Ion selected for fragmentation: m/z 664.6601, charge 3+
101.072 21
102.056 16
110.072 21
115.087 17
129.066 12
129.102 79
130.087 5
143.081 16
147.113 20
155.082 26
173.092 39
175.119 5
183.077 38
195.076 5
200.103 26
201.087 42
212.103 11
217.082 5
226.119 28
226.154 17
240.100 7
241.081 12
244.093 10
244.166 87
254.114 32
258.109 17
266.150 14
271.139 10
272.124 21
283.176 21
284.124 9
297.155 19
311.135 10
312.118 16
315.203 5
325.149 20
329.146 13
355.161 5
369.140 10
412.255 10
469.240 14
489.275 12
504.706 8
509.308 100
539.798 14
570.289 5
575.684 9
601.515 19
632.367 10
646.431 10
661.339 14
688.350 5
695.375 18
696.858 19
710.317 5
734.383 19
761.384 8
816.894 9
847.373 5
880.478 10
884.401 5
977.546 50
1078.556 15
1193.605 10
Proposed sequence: EAAAQEAGADTPGKGEPPAPK - 99%
Mods: none
Calculated mass: 1990.9596 Da
Share of listed intensity explained: 78%
Backbone bonds with an ion: 13 of 20
Protein's organism: Homo sapiens
Observed mass: 1990.958 Da
Order not fixed by the main ion series: E1-A2, A4-Q5, G8-D10, P12-K14, G15-E16
Marked peaks: 101.072 (imm. Q); 102.056 (a1); 115.087 (internal AA-CO); 129.066 (internal AG); 129.102 (y1-H2O); 130.087 (y1-NH3); 143.081 (internal AA); 147.113 (y1); 155.082 (internal PG); 173.092 (a2); 183.077 (b2-H2O); 200.103 (internal AQ); 201.087 (b2); 217.082 (internal DT); 226.154 (y2-H2O); 240.100 (internal QE-H2O); 244.093 (internal GAD); 244.166 (y2); 254.114 (b3-H2O); 258.109 (internal QE); 266.150 (internal PPA); 271.139 (internal AAQ); 272.124 (b3); 283.176 (internal PGK); 284.124 (internal GEP); 311.135 (internal AQE-H2O); 315.203 (y3); 325.149 (b4-H2O); 329.146 (internal AQE); 412.255 (y4); 469.240 (internal PGKGE); 489.275 (y10^2); 509.308 (y5); 539.798 (y11^2); 661.339 (y14^2); 688.350 (y15-NH3^2); 695.375 (y7); 696.858 (y15^2); 710.317 (b8-H2O); 761.384 (y16^2); 816.894 (y17-NH3^2); 977.546 (y10)

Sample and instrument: Organism(s): Homo sapiens. Experimental condition: material: peripheral blood mononuclear cells; treatment: inflammatory stimulation; extract: cytoplasmic protein fraction; method: Q Exactive, shotgun LC-MS/MS. Enzymatic digestion was performed using trypsin. The data were collected using HCD fragmentation.